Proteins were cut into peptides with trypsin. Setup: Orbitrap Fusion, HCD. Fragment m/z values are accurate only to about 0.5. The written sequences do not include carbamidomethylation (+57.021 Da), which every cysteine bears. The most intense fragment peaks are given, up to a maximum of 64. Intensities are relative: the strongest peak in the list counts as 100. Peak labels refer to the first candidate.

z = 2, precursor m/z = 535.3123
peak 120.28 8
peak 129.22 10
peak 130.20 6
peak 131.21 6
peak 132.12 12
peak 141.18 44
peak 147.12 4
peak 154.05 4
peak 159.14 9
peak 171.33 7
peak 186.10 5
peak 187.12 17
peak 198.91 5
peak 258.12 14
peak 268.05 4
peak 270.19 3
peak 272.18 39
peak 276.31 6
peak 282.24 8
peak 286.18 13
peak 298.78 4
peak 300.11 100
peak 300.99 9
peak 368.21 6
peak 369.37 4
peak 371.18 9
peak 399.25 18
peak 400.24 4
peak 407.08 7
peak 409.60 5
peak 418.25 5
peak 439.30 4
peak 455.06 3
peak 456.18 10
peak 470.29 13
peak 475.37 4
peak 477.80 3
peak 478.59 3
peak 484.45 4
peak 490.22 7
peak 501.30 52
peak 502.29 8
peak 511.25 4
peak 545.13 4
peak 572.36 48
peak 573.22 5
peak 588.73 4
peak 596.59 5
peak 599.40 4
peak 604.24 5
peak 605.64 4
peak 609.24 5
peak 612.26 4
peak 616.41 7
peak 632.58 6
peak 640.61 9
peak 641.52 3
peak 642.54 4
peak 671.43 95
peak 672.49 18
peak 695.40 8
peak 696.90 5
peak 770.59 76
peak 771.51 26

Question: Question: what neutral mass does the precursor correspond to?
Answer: The neutral mass is 1068.610 Da, from (m/z − 1.00728) × 2.

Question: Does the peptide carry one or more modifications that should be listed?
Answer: None to report.

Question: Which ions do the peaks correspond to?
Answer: {"276.31": "y2 +TR", "501.30": "y5 +PGA", "572.36": "y6 +A", "671.43": "y7 +V", "770.59": "y8 +V", "300.11": "b2 +LW", "399.25": "b3 +V", "258.12": "y2-H2O", "282.24": "b2-H2O", "272.18": "a2", "371.18": "a3", "470.29": "a4", "159.14": "imm. W", "400.24": "b3 isotope", "502.29": "y5 isotope", "573.22": "y6 isotope", "672.49": "y7 isotope", "771.51": "y8 isotope"}

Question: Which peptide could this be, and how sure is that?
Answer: LWVVAPGATR - secure